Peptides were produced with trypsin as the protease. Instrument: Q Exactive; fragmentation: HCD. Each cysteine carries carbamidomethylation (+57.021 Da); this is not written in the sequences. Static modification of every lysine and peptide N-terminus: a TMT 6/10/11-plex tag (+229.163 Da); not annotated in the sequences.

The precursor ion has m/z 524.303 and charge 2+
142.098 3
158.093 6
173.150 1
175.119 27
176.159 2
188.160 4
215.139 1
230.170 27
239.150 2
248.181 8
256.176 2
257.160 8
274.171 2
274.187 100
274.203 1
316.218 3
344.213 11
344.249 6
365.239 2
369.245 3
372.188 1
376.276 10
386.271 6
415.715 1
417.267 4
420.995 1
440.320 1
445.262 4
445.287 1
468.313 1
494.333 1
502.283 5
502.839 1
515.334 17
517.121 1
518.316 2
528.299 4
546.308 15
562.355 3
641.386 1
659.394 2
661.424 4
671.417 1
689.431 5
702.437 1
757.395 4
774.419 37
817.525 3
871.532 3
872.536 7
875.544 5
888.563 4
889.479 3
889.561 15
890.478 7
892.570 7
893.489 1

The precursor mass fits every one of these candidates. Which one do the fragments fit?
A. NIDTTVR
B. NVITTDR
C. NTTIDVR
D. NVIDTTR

The peptide is NTTIDVR (C). A count of matched b and y ions gives 4 for A, 2 for B, 7 for C and 2 for D.

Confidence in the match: very high
Assignments: 175.119 -> y1 +R; 274.187 -> y2 +V; 344.213 -> b1 +N; 445.262 -> b2 +T; 546.308 -> b3 +T; 659.394 -> b4 +I; 774.419 -> b5 +D; 158.093 -> y1-17; 256.176 -> y2-18; 257.160 -> y2-17; 372.188 -> y3-17; 528.299 -> b3-18; 641.386 -> b4-18; 757.395 -> b5-17; 316.218 -> a1; 417.267 -> a2; 518.316 -> a3; 215.139 -> int TI; 230.170 -> tag ion